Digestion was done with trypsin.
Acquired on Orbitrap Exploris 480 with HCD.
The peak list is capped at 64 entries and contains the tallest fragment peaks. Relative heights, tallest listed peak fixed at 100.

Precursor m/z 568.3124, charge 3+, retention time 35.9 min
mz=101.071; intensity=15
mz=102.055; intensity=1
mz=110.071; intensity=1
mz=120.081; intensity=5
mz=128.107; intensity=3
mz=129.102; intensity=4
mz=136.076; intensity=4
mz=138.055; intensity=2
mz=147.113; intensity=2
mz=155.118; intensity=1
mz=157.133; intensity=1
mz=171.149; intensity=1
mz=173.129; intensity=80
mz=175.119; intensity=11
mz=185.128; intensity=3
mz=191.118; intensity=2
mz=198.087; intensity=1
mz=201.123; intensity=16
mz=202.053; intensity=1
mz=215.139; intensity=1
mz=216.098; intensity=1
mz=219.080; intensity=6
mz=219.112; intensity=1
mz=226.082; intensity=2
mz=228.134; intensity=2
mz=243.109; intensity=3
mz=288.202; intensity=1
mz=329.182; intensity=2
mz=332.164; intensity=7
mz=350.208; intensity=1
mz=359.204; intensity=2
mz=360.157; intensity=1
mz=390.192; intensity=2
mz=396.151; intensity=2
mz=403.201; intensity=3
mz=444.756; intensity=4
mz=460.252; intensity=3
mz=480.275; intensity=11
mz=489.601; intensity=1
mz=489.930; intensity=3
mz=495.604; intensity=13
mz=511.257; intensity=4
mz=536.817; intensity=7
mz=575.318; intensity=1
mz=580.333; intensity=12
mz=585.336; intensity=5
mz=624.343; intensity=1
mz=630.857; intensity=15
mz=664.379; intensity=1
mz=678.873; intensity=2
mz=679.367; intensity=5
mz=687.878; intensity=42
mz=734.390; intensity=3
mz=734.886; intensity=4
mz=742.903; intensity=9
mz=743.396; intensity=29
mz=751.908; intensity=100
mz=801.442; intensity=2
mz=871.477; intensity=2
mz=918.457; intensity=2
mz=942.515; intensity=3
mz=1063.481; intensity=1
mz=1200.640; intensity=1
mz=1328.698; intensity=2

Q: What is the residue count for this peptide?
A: A total of 15 residues.

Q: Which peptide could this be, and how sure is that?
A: TVQNTSLAFRPALER, 0.99

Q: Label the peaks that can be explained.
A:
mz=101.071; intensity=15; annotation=imm. Q
mz=102.055; intensity=1; annotation=imm. E
mz=110.071; intensity=1; annotation=?
mz=120.081; intensity=5; annotation=imm. F
mz=128.107; intensity=3; annotation=?
mz=129.102; intensity=4; annotation=?
mz=136.076; intensity=4; annotation=?
mz=138.055; intensity=2; annotation=?
mz=147.113; intensity=2; annotation=?
mz=155.118; intensity=1; annotation=?
mz=157.133; intensity=1; annotation=int LA-CO
mz=171.149; intensity=1; annotation=?
mz=173.129; intensity=80; annotation=a2
mz=175.119; intensity=11; annotation=y1
mz=185.128; intensity=3; annotation=int LA
mz=191.118; intensity=2; annotation=int AF-CO
mz=198.087; intensity=1; annotation=int NT-H2O
mz=201.123; intensity=16; annotation=b2
mz=202.053; intensity=1; annotation=?
mz=215.139; intensity=1; annotation=?
mz=216.098; intensity=1; annotation=int NT
mz=219.080; intensity=6; annotation=?
mz=219.112; intensity=1; annotation=int AF
mz=226.082; intensity=2; annotation=?
mz=228.134; intensity=2; annotation=int VQ
mz=243.109; intensity=3; annotation=int QN
mz=288.202; intensity=1; annotation=?
mz=329.182; intensity=2; annotation=b3
mz=332.164; intensity=7; annotation=?
mz=350.208; intensity=1; annotation=?
mz=359.204; intensity=2; annotation=?
mz=360.157; intensity=1; annotation=?
mz=390.192; intensity=2; annotation=?
mz=396.151; intensity=2; annotation=?
mz=403.201; intensity=3; annotation=?
mz=444.756; intensity=4; annotation=y7++
mz=460.252; intensity=3; annotation=?
mz=480.275; intensity=11; annotation=y8++
mz=489.601; intensity=1; annotation=?
mz=489.930; intensity=3; annotation=?
mz=495.604; intensity=13; annotation=?
mz=511.257; intensity=4; annotation=?
mz=536.817; intensity=7; annotation=y9++
mz=575.318; intensity=1; annotation=?
mz=580.333; intensity=12; annotation=y10++
mz=585.336; intensity=5; annotation=y5
mz=624.343; intensity=1; annotation=?
mz=630.857; intensity=15; annotation=y11++
mz=664.379; intensity=1; annotation=?
mz=678.873; intensity=2; annotation=y12-H2O++
mz=679.367; intensity=5; annotation=y12-NH3++
mz=687.878; intensity=42; annotation=y12++
mz=734.390; intensity=3; annotation=?
mz=734.886; intensity=4; annotation=?
mz=742.903; intensity=9; annotation=y13-H2O++
mz=743.396; intensity=29; annotation=y13-NH3++
mz=751.908; intensity=100; annotation=y13++
mz=801.442; intensity=2; annotation=y14++
mz=871.477; intensity=2; annotation=y7-NH3
mz=918.457; intensity=2; annotation=?
mz=942.515; intensity=3; annotation=y8-NH3
mz=1063.481; intensity=1; annotation=?
mz=1200.640; intensity=1; annotation=?
mz=1328.698; intensity=2; annotation=?